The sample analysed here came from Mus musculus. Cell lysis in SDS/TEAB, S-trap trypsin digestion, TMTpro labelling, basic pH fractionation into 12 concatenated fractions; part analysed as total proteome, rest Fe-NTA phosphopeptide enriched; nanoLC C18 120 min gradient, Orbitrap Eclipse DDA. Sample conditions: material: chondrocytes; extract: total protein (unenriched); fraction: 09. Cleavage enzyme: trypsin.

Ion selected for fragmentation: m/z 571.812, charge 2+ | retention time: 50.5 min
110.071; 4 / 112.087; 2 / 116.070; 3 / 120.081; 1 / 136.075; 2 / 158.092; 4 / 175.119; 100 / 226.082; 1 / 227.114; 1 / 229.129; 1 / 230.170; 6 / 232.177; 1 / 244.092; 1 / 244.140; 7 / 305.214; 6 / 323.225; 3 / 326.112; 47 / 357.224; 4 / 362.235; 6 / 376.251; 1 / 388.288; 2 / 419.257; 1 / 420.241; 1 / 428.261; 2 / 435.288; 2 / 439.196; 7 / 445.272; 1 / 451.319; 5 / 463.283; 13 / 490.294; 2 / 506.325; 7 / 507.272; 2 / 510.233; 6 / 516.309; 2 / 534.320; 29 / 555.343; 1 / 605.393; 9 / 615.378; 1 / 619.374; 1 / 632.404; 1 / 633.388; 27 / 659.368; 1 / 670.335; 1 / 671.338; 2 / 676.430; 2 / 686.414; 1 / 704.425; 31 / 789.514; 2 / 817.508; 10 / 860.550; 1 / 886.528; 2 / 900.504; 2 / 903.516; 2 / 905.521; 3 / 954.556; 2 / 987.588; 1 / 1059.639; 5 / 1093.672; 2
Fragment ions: 175.119 -> y1, 326.112 -> y2, 704.425 -> b5, 534.320 -> b3, 633.388 -> b4, 463.283 -> b2, 817.508 -> b6, 605.393 -> a4, 439.196 -> y3, 506.325 -> a3, 510.233 -> y4, 305.214 -> whole tag, 362.235 -> b1, 158.092 -> y1-NH3, 435.288 -> a2, 676.430 -> a5, 516.309 -> b3-H2O, 789.514 -> a6, 112.087 -> imm. R-NH3, 686.414 -> b5-H2O, 445.272 -> b2-H2O, 615.378 -> b4-H2O
Rank 1: [TMTpro]-GTAVAIC[Trioxidation]R
Estimated probability: 0.90
Lower-ranked matches: none found
Modifications: a TMTpro tag on the N-terminus and trioxidation on C7
Elemental formula: C40[13C]7H84N12[15N]2O16S
Neutral mass: 1141.609 Da